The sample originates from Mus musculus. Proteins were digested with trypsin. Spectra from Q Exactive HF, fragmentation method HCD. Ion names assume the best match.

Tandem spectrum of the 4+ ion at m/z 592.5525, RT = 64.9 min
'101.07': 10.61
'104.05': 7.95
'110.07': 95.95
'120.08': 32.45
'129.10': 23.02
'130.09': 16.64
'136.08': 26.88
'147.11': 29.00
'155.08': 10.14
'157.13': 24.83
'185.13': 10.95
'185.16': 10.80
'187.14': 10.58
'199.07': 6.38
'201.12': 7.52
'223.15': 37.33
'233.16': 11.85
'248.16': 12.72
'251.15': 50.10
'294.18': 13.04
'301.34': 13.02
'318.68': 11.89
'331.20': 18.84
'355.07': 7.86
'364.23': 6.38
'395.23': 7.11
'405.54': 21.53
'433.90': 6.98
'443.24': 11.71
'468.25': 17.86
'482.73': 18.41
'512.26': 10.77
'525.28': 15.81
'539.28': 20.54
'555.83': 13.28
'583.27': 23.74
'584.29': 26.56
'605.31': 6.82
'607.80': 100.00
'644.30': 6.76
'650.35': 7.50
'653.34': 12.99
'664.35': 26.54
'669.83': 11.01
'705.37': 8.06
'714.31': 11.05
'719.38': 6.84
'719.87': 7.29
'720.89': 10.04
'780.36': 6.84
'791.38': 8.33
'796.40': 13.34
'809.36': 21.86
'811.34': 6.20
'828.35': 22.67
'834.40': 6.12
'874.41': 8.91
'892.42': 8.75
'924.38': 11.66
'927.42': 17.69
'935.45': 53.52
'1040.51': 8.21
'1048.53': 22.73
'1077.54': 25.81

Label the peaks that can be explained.
y1+ +K 147.11 | y2+ +T 248.16 | y4+ +GY 468.25 | y5+ +N[+0.9840] 583.27 | y6+ +M 714.31 | y7+ +N 828.35 | y8+ +V 927.42 | y9+ +L 1040.51 | b6+ 664.35 | b9++ +QDG 482.73 | b10+ +I 1077.54 | b10++ 539.28 | b11++ +H 607.80 | b11+++ 405.54 | b12+++ +I 443.24 | b13++ +L 720.89 | y1-H2O+ 129.10 | y1-NH3+ 130.09 | y7-NH3+ 811.34 | internal IH-CO 223.15 | internal IH 251.15 | internal IHI 364.23 | immonium Q 101.07 | immonium M 104.05 | immonium H 110.07 | immonium Y 136.08

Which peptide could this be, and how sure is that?
AADRIHQDGIHILVNMN[+0.9840]GYTK
Reliability: 99%